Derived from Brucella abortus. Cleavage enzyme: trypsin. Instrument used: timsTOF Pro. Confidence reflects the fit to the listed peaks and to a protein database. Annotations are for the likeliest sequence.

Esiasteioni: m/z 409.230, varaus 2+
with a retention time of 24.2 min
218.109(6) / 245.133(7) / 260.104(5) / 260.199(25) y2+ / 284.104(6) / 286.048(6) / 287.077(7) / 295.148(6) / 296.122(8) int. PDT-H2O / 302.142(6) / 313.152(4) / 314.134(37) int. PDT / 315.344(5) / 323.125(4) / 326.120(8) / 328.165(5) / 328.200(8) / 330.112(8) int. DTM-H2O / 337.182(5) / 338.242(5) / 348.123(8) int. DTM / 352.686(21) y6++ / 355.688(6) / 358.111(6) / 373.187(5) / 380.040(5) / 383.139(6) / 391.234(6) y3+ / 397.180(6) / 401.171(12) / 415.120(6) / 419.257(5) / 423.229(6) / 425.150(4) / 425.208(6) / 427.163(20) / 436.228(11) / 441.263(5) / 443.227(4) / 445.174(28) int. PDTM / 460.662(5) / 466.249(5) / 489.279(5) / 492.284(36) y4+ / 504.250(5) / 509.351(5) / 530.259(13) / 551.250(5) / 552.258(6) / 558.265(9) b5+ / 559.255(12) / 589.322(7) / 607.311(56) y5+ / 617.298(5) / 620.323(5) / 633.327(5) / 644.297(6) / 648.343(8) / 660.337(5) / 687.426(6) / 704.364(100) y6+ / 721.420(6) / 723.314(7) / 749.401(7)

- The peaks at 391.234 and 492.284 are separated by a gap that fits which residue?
  It works out to 101.050, which fits threonine (T) (residue mass 101.048).

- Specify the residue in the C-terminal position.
  Lysine, written K.

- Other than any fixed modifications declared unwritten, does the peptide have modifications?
  No.

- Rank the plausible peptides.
  LPDTMLK 99%